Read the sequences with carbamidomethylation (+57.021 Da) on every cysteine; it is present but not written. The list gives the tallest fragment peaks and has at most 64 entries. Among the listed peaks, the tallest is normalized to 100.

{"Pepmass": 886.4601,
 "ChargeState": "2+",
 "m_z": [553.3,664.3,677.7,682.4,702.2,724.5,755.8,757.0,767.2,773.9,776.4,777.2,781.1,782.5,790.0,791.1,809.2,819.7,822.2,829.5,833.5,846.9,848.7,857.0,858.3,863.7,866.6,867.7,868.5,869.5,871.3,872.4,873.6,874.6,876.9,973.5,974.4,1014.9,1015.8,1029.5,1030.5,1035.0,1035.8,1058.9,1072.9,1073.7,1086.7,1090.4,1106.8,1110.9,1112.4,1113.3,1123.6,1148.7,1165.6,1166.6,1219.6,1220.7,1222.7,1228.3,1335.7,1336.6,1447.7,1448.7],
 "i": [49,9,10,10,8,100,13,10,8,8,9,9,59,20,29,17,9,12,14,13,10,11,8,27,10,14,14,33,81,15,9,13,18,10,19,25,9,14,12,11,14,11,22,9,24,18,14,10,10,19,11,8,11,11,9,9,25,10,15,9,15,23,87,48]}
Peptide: NPLPQGPTWVEPPSPR
Confidence in the match: 90%
Mods: none
Calculated monoisotopic mass: 1770.9053 Da
Share of listed intensity explained: 38%
Bonds covered: 7 of 15
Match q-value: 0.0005
From protein: Chalcone synthase (KP509_02G034200, A0A8T2V4K3)
Position in protein: 40-55
Organism: Ceratopteris richardii
Peak assignments: 553.3 y5, 682.4 y6, 1165.6 y10, 1222.7 y11, 1447.7 y13, 724.5 y13^2+, 781.1 y14^2+, 829.5 y15^2+, 1219.6 b11, 664.3 y6-H2O, 973.5 b9-H2O, 1220.7 b11 isotope, 1448.7 y13 isotope

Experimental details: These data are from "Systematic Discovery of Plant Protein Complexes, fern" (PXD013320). Organism of origin: Ceratopteris richardii. Proteolytic enzyme: trypsin. Acquisition instrument: Orbitrap Fusion. Fragment tolerance: 0.5 m/z.